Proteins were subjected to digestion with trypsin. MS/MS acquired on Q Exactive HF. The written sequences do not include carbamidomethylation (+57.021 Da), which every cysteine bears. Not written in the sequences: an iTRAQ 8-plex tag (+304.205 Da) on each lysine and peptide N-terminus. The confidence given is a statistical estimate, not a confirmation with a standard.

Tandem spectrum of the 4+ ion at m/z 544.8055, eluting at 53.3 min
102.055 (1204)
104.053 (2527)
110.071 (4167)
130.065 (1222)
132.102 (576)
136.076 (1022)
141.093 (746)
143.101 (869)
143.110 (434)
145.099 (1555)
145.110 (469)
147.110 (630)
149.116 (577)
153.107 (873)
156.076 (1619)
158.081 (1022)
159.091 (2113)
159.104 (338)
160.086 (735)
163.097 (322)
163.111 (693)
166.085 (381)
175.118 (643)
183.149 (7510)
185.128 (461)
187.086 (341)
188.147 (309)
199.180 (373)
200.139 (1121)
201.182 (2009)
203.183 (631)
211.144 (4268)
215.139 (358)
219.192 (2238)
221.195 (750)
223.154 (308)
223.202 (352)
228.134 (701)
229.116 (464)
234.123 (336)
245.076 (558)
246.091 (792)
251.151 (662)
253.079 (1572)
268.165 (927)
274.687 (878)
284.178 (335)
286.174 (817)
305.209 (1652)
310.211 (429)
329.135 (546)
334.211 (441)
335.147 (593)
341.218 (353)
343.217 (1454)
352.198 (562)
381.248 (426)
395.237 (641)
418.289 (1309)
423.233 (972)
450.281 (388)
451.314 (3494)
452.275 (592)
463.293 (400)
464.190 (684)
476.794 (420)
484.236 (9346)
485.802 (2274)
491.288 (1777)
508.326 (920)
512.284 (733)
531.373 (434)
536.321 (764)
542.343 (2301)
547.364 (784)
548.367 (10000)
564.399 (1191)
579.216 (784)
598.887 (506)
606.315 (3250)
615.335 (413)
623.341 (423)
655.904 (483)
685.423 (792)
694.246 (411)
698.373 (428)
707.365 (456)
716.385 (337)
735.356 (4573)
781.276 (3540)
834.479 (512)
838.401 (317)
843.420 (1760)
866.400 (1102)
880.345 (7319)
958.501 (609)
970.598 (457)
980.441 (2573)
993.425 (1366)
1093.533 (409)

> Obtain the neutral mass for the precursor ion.
Multiplying (m/z − 1.00728) by 4 gives a neutral mass of 2175.193 Da.

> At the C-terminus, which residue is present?
Lysine, written K.

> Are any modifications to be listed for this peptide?
None.

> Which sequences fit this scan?
WDEMNILATLHPK
Match confidence: 0.99
Other possibilities: -

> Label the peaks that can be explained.
  451.314 y1
  548.367 y2
  274.687 y2++
  685.423 y3
  343.217 y3++
  450.281 y5++
  970.598 y6
  485.802 y6++
  542.343 y7++
  598.887 y8++
  655.904 y9++
  491.288 b1
  606.315 b2
  735.356 b3
  866.400 b4
  980.441 b5
  1093.533 b6
  476.794 y6-H2O++
  463.293 a1
  707.365 a3
  838.401 a4
  268.165 internal LAT-H2O
  286.174 internal LAT
  341.218 internal NIL
  352.198 internal TLH
  423.233 internal ATLH
  102.055 imm. E
  104.053 imm. M
  110.071 imm. H
  159.091 imm. W
  305.209 tag ion

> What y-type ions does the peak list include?
y1, y2, y3, y5, y6, y7, y8 and y9.

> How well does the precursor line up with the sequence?
m/z (calc) = 544.8066; error = -2.0 ppm.

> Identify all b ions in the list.
b1, b2, b3, b4, b5 and b6.

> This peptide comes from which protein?
Protein phosphatase inhibitor 2 (C7M84_001473, A0A3R7ML93), residues 33 to 45.